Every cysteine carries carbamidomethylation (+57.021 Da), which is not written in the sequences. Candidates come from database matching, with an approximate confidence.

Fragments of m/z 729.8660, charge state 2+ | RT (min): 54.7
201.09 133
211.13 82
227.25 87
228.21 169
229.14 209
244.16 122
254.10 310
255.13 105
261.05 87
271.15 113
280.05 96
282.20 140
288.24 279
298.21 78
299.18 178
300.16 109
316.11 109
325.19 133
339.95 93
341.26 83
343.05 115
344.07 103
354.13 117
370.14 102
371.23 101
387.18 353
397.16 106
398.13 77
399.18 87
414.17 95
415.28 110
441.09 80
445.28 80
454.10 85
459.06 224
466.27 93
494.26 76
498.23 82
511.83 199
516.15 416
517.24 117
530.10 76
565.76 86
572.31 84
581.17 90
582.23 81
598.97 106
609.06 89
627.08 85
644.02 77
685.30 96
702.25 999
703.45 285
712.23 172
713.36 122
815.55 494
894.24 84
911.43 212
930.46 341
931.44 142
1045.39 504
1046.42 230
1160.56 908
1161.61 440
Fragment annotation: 288.24 (y2 +IR), 387.18 (y3 +V), 516.15 (y4 +E), 702.25 (y5 +W), 815.55 (y6 +I), 930.46 (y7 +D), 1045.39 (y8 +D), 1160.56 (y9 +D), 299.18 (b3 +ANL), 414.17 (b4 +D), 644.02 (b6 +DD), 370.14 (y3-NH3), 498.23 (y4-H2O), 282.20 (b3-NH3), 397.16 (b4-NH3), 627.08 (b6-NH3), 271.15 (a3 or y2-NH3), 685.30 (y5-NH3 or y11-H2O++), 517.24 (y4 isotope), 703.45 (y5 isotope), 931.44 (y7 isotope), 1046.42 (y8 isotope), 1161.61 (y9 isotope)
Rank 1: ANLDDDIWEVIR
Match probability: 99%
Modified residues: none
Formula: C64H99N17O22
Theoretical neutral mass: 1457.7151 Da
Error: +1.6 ppm
Share of listed intensity explained: 58%
Protein: HTH-type transcriptional regulator TreR (treR, P39796)
Position in protein: 117-128
Species: Bacillus subtilis
Measured neutral mass: 1457.717 Da
Residues the ladder does not order: A1-L3, I11-R12

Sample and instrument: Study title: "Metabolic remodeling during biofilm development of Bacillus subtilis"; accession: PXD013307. The material is from Bacillus subtilis subsp. subtilis NCIB 3610 = ATCC 6051 = DSM 10. Sample conditions: strain: NCIB 3610; material: pellicle biofilm cells; time: 32 h. The protein sample was treated with trypsin for digestion. Ion dissociation was performed by HCD. Fragments were measured at unit resolution, so match them within 0.5 m/z.